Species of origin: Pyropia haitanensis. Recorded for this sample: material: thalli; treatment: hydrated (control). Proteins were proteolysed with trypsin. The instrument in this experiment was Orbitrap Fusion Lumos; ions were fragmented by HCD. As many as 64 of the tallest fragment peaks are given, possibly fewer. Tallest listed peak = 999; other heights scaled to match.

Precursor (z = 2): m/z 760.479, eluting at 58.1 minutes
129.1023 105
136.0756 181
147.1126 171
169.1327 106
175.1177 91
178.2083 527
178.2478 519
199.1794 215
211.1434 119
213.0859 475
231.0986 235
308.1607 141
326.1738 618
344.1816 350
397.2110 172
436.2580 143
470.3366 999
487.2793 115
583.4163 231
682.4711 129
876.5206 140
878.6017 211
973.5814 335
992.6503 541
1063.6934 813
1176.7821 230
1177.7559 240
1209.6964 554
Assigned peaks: {"y1 +K": 147.1126, "y4 +PLL": 470.3366, "y5 +L": 583.4163, "y8 +PVV": 878.6017, "y10 +GG": 992.6503, "y11 +A": 1063.6934, "y12 +I": 1176.7821, "b2 +ET": 231.0986, "b3 +L": 344.1816, "y1-H2O": 129.1023, "b2-H2O": 213.0859, "b3-H2O": 326.1738, "int LP": 211.1434}
Plausible peptides:
- ETLIAGGPVVLPLLK	99%
Monoisotopic mass: 1518.9385 Da
Backbone bonds with an ion: 8 of 14
Order not fixed by the main ion series: E1-T2, P8-V10, P12-L14